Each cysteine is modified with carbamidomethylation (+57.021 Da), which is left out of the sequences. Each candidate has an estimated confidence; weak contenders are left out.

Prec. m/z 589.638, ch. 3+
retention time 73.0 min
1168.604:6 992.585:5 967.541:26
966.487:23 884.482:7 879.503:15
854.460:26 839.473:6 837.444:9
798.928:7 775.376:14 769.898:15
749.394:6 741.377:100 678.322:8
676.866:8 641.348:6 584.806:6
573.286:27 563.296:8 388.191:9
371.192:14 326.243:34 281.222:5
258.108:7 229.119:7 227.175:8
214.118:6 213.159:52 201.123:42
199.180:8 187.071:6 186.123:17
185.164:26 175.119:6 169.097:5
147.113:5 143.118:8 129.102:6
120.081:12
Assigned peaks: y1 +R = 175.119; y7 = 839.473; y11 = 1168.604; y11++ = 584.806; y12++ +L = 641.348; y13++ +A = 676.866; y15++ +GE = 769.898; b2 +DI = 229.119; a2 = 201.123; internal-GEA = 258.108; internal-IGEA = 371.192
Matches:
#1 DIGEALNSGAHLTALER, 99%
Chemical formula: C74H123N23O27
Calculated mass: 1765.8959 Da
Backbone bonds with an ion: 6 of 16
Organism: Bacteroides intestinalis
Precursor neutral mass: 1765.892 Da
Probably mixed in: VLILPAPAEEK, charge 2, m/z 590.35; its peaks: y1 = 147.113; b2 = 213.159; b3 = 326.243; y5 = 573.286; y7 = 741.377; y8 = 854.460; y9 = 967.541

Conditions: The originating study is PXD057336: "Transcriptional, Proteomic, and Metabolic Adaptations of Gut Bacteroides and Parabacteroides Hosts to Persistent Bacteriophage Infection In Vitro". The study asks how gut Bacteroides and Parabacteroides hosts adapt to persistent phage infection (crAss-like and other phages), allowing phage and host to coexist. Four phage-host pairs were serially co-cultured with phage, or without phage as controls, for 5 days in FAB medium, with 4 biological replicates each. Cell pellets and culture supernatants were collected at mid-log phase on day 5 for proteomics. Digestion was done with trypsin. Run on Orbitrap Exploris 480, fragmented with HCD.